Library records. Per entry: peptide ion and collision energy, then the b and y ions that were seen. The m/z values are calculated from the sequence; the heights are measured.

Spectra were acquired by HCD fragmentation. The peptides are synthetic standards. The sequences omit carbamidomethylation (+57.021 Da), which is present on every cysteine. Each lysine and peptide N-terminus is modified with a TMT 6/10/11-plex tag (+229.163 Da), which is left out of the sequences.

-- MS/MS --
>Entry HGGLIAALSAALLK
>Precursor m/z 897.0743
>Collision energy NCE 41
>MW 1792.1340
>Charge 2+
|M/Z|rel. int.|assignment|
|-----|-----|-----|
|367.229|22|b1|
|376.276|100|y1|
|425.261|11|b7²⁺|
|481.272|25|b3|
|489.360|26|y2|
|594.356|48|b4|
|602.444|16|y3|
|707.440|33|b5|
|778.477|27|b6|
|831.550|16|y6|
|849.514|25|b7|
|962.598|10|b8|
|1015.671|8|y8|
|1049.630|9|b9|
|1191.705|11|b11|

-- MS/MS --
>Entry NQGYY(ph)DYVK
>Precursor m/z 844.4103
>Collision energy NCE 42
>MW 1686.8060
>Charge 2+
|M/Z|rel. int.|assignment|
|-----|-----|-----|
|344.213|76|b1|
|376.276|100|y1|
|472.272|48|b2|
|475.344|29|y2|
|529.293|42|b3|
|638.407|62|y3|
|692.357|29|b4|
|753.434|17|y4|
|1050.413|32|b6|
|1213.476|8|b7|

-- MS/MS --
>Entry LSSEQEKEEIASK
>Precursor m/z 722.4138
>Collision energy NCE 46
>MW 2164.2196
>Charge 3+
|M/Z|rel. int.|assignment|
|-----|-----|-----|
|343.254|100|b1|
|376.276|67|y1|
|430.286|56|b2|
|463.308|71|y2|
|517.318|47|b3|
|534.345|87|y3|
|630.864|15|b7²⁺|
|631.890|8|y7²⁺|
|646.361|79|b4|
|647.429|39|y4|
|695.385|27|b8²⁺|
|759.906|36|b9²⁺|
|774.419|52|b5|
|776.472|29|y5|
|903.462|53|b6|
|905.514|27|y6|

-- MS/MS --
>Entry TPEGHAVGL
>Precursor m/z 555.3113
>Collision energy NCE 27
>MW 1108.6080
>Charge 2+
|M/Z|rel. int.|assignment|
|-----|-----|-----|
|189.123|2|y2|
|288.192|3|y3|
|331.218|2|b1|
|359.229|2|y4|
|376.200|41|b5²⁺|
|411.719|100|b6²⁺|
|461.253|72|b7²⁺|
|489.764|31|b8²⁺|
|553.309|2|y6|
|557.313|4|b3|
|614.335|5|b4|
|751.394|6|b5|
|779.405|1|y8|
|822.431|5|b6|

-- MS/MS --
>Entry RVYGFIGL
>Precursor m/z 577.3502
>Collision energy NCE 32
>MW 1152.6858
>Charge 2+
|M/Z|rel. int.|assignment|
|-----|-----|-----|
|132.102|25|y1|
|189.123|67|y2|
|302.207|14|y3|
|353.216|13|b4²⁺|
|386.271|9|b1|
|426.750|89|b5²⁺|
|449.276|1|y4|
|483.292|100|b6²⁺|
|485.340|4|b2|
|511.803|76|b7²⁺|
|648.403|3|b3|
|705.424|8|b4|
|852.493|44|b5|
|965.577|16|b6|
|1022.598|9|b7|

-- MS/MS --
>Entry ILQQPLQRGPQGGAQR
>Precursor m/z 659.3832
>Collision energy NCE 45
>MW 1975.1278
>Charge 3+
|M/Z|rel. int.|assignment|
|-----|-----|-----|
|175.119|94|y1|
|303.178|8|y2|
|343.254|100|b1|
|357.188|7|y7²⁺|
|374.215|3|y3|
|431.236|10|y4|
|456.338|98|b2|
|463.749|2|y9²⁺|
|488.258|25|y5|
|527.779|2|y10²⁺|
|584.397|94|b3|
|603.880|4|b8²⁺|
|616.316|9|y6|
|632.390|3|b9²⁺|
|632.847|13|y12²⁺|
|696.876|4|y13²⁺|
|712.456|66|b4|
|744.946|3|b11²⁺|
|760.906|5|y14²⁺|
|770.390|68|y8|
|773.457|3|b12²⁺|
|801.968|6|b13²⁺|
|809.508|2|b5|
|817.448|12|y15²⁺|
|837.486|3|b14²⁺|
|922.592|6|b6|
|926.492|2|y9|
|1050.651|4|b7|
|1264.687|2|y12|

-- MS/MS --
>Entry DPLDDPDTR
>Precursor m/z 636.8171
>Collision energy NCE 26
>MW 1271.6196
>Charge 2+
|M/Z|rel. int.|assignment|
|-----|-----|-----|
|175.119|3|y1|
|276.167|96|y2|
|345.197|26|b1|
|488.246|92|y4|
|555.334|2|b3|
|603.273|17|y5|
|670.361|28|b4|
|785.388|100|b5|
|928.437|17|y8|
|997.468|55|b7|
|1098.515|1|b8|

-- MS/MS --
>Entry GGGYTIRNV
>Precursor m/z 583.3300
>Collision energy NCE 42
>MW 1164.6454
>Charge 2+
|M/Z|rel. int.|assignment|
|-----|-----|-----|
|118.086|2|y1|
|232.129|9|y2|
|287.192|9|b1|
|344.213|7|b2|
|388.230|8|y3|
|401.235|25|b3|
|467.769|38|b7²⁺|
|501.314|8|y4|
|524.790|9|b8²⁺|
|564.298|70|b4|
|665.346|100|b5|
|765.425|2|y6|
|778.430|22|b6|
|822.447|4|y7|
|879.468|5|y8|

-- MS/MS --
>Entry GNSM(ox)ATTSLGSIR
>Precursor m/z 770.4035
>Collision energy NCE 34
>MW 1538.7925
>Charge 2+
|M/Z|rel. int.|assignment|
|-----|-----|-----|
|175.119|100|y1|
|287.192|33|b1|
|288.203|13|y2|
|401.235|31|b2|
|432.257|15|y4|
|488.267|22|b3|
|545.341|20|y5|
|632.373|29|y6|
|635.302|8|b4|
|706.339|11|b5|
|733.420|30|y7|
|807.387|6|b6|
|834.468|12|y8|
|905.505|26|y9|
|908.435|7|b7|
|995.467|6|b8|
|1108.551|3|b9|
|1165.572|3|b10|
|1253.615|5|y12|
|1365.688|5|b12|

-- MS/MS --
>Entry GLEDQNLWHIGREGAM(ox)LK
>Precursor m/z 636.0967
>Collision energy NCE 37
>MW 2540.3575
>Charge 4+
|M/Z|rel. int.|assignment|
|-----|-----|-----|
|287.192|8|b1|
|318.701|2|y3²⁺|
|376.276|45|y1|
|400.276|40|b2|
|452.926|51|y10³⁺|
|489.360|26|y2|
|514.952|6|y11³⁺|
|525.302|4|y7²⁺|
|529.318|62|b3|
|552.647|2|y12³⁺|
|553.813|68|y8²⁺|
|610.355|91|y9²⁺|
|644.345|87|b4|
|661.838|11|b9²⁺|
|678.885|100|y10²⁺|
|718.380|4|b10²⁺|
|771.924|47|y11²⁺|
|772.404|79|b5|
|828.466|8|y12²⁺|
|885.488|8|y13²⁺|
|886.447|87|b6|
|953.492|2|b15²⁺|
|999.531|38|b7|
|1185.610|9|b8|

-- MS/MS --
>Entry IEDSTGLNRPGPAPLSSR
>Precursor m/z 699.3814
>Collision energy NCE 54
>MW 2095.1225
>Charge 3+
|M/Z|rel. int.|assignment|
|-----|-----|-----|
|175.119|79|y1|
|262.151|17|y2|
|280.164|20|y5²⁺|
|343.254|56|b1|
|349.183|23|y3|
|462.267|9|y4|
|472.297|49|b2|
|559.320|28|y5|
|587.324|100|b3|
|608.330|4|b9²⁺|
|630.357|9|y6|
|674.356|29|b4|
|685.367|2|b11²⁺|
|727.410|10|y7|
|755.410|6|y15²⁺|
|775.404|15|b5|
|784.431|13|y8|
|832.425|27|b6|
|881.484|21|y9|
|945.509|6|b7|
|1059.552|5|b8|

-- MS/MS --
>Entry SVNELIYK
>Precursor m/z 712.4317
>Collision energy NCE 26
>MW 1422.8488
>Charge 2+
|M/Z|rel. int.|assignment|
|-----|-----|-----|
|317.202|40|b1|
|376.276|81|y1|
|416.271|54|b2|
|530.314|16|b3|
|539.339|100|y2|
|652.423|60|y3|
|659.356|75|b4|
|765.507|64|y4|
|772.440|63|b5|
|885.524|77|b6|
|894.550|14|y5|
|1008.593|37|y6|
|1048.588|33|b7|
|1107.661|19|y7|

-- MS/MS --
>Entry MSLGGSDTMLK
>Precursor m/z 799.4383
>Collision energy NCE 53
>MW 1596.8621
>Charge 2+
|M/Z|rel. int.|assignment|
|-----|-----|-----|
|361.211|100|b1|
|376.276|38|y1|
|448.243|77|b2|
|489.360|11|y2|
|561.327|15|b3|
|618.348|15|b4|
|620.400|3|y3|
|675.370|6|b5|
|721.448|2|y4|
|762.402|5|b6|
|877.429|21|b7|
|978.476|2|b8|

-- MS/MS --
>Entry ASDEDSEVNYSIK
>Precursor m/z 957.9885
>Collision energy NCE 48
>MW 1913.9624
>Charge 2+
|M/Z|rel. int.|assignment|
|-----|-----|-----|
|301.207|74|b1|
|376.276|95|y1|
|388.239|30|b2|
|489.360|24|y2|
|503.266|98|b3|
|576.392|9|y3|
|632.309|21|b4|
|747.336|100|b5|
|834.368|32|b6|
|963.410|40|b7|